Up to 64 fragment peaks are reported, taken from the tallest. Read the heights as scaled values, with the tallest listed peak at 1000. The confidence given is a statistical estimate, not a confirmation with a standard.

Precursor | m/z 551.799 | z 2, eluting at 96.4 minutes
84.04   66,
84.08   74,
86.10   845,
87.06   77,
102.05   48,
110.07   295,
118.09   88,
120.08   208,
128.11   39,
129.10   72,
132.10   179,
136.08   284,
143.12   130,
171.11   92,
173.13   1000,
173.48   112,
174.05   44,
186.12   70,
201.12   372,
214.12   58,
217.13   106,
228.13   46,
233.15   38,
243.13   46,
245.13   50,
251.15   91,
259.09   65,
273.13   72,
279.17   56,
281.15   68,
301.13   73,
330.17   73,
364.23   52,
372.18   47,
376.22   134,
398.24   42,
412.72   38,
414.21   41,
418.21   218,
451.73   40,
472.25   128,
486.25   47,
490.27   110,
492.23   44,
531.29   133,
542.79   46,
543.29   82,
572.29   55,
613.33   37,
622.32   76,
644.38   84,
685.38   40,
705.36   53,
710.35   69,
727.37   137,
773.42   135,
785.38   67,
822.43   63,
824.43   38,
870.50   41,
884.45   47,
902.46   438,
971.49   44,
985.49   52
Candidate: GLLNSQNPFL - 98%
PTMs: none | Formula: C50H79N13O15 | Calculated monoisotopic mass: 1101.5819 Da | Explained intensity: 34% | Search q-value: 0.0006 | Species: Homo sapiens | Measured neutral mass: 1101.583 Da | Stretches of unproven order: G1-L2, L3-N4, S5-Q6
Peak identities: 84.04 is imm(Q-17) | 86.10 is imm(L/I) | 87.06 is imm(N) | 120.08 is imm(F) | 132.10 is y(1) | 143.12 is a(2) | 171.11 is b(2) | 279.17 is y(2) | 376.22 is y(3) | 398.24 is b(4) | 472.25 is y(4)-18 | 490.27 is y(4) | 542.79 is precursor-18(2+) | 543.29 is precursor-17(2+) | 613.33 is b(6) | 705.36 is y(6) | 710.35 is b(7)-17 | 727.37 is b(7) | 824.43 is b(8) | 971.49 is b(9)
Further peaks fit a co-eluting peptide: SLEELLHYV, charge 2, m/z 551.79; its peaks: 118.09 is y(1) | 201.12 is b(2) | 281.15 is y(2) | 330.17 is b(3) | 418.21 is y(3) | 531.29 is y(4) | 572.29 is b(5) | 644.38 is y(5) | 685.38 is b(6) | 773.42 is y(6) | 822.43 is b(7) | 902.46 is y(7) | 985.49 is b(8)

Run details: The sample was taken from Homo sapiens. Peptides analyzed as is, no protease digest. Spectra were acquired by HCD fragmentation; the instrument was Orbitrap Fusion.